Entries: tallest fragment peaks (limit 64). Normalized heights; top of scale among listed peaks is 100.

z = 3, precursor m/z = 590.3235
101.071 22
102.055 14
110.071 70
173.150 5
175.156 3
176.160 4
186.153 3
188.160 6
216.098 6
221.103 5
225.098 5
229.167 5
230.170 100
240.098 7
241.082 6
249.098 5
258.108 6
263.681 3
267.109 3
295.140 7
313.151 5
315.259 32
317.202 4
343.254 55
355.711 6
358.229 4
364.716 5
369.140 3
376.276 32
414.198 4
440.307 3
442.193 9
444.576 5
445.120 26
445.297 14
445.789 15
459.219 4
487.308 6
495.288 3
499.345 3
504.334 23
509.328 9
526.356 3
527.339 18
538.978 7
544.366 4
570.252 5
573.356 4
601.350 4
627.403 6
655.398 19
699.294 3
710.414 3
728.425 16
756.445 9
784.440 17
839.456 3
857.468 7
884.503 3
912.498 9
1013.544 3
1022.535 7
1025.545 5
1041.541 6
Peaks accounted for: 376.276 = y1 +K[+229.1629]; 504.334 = y2 +Q; 728.425 = y4 +HS; 364.716 = y4++; 857.468 = y5 +E; 343.254 = b1 +[+229.1629]-I; 440.307 = b2 +P; 527.339 = b3 +S; 655.398 = b4 +Q; 784.440 = b5 +E; 912.498 = b6 +Q; 1041.541 = b7 +E; 487.308 = y2-NH3; 573.356 = y3-H2O; 710.414 = y4-H2O; 355.711 = y4-H2O++; 839.456 = y5-H2O; 509.328 = b3-H2O; 315.259 = a1; 499.345 = a3; 627.403 = a4; 756.445 = a5; 884.503 = a6; 1013.544 = a7; 216.098 = internal SQ; 225.098 = internal HS; 240.098 = internal QE-H2O; 249.098 = internal EH-H2O; 258.108 = internal QE; 267.109 = internal EH; 295.140 = internal PSQ-H2O; 313.151 = internal PSQ; 442.193 = internal PSQE; 570.252 = internal PSQEQ; 699.294 = internal PSQEQE; 101.071 = Imm-Q; 102.055 = Imm-E; 110.071 = Imm-H; 230.170 = tag ion
Peptide matches:
  [+229.1629]-IPSQEQEHSQK[+229.1629] (99%)
PTMs: a TMT 6/10/11-plex tag on the N-terminus and a TMT 6/10/11-plex tag on K11 | Elemental formula: C70[13C]8H127N19[15N]2O25 | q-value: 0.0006 | Protein: Semenogelin-1 (SEMG1, P04279) | Position in protein: 332-342 | Measured neutral mass: 1767.949 Da | Order taken from the database: H8-S9

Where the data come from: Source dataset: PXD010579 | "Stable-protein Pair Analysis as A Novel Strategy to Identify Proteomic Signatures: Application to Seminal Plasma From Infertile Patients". The biological material was derived from Homo sapiens. The study sought seminal plasma proteome signatures of infertile men grouped by semen parameters (normozoospermic, asthenozoospermic, oligozoospermic, azoospermic; 4 each). It used TMT 10-plex quantification in two multiplex pools, each with 8 patient samples plus a pooled internal control, and analysed stable-protein pairs. The single deposited run is one multiplexed pool mixing several patient groups. Recorded for this sample: material: seminal plasma. Cleavage enzyme: trypsin. Peptides were fragmented with HCD and the spectra were recorded on LTQ Orbitrap Velos.